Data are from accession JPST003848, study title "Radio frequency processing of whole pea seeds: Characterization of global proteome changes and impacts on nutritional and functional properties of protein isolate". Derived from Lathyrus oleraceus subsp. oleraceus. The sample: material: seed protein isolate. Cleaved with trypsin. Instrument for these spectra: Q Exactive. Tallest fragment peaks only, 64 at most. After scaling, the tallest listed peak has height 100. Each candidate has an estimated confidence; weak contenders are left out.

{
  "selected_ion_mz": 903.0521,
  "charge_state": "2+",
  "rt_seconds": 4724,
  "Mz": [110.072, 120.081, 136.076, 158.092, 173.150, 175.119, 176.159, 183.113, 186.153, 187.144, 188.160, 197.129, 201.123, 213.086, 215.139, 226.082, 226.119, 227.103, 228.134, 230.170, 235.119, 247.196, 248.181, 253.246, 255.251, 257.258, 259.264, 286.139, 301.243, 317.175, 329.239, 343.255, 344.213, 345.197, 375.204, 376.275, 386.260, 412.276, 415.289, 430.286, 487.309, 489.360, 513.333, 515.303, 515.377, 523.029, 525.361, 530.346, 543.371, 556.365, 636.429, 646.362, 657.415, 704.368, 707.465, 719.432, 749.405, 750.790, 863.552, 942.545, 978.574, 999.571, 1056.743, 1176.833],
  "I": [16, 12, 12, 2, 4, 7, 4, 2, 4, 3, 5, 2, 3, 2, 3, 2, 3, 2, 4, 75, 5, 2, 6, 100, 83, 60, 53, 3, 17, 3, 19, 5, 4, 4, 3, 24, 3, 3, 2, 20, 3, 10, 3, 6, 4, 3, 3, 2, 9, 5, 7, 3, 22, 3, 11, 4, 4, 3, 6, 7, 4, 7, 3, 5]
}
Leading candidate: [TMT6plex]-VTLNIGDGVAFLK[TMT6plex] (confidence 99%)
PTMs: a TMT 6/10/11-plex tag on the N-terminus and a TMT 6/10/11-plex tag on K13
Formula: C78[13C]8H143N17[15N]2O22
Calculated mass: 1804.0864 Da
Precursor error: +1.8 ppm
Share of listed intensity explained: 37%
Source protein: Spermidine synthase 1 (SPDSYN1, Q9ZTR1)
Species: Pisum sativum
Neutral mass: 1804.090 Da
Stretches of unproven order: I5-G6
Annotation: 120.081: imm(F), 228.134: internal GVA, 230.170: whole tag, 286.139: internal IGD, 301.243: a1, 329.239: b1, 375.204: internal GVAF, 376.275: y1, 412.276: b2-H2O, 430.286: b2, 489.360: y2, 515.377: a3, 525.361: b3-H2O, 543.371: b3, 636.429: y3, 657.415: b4, 707.465: y4, 863.552: y6, 942.545: b7, 978.574: y7, 999.571: b8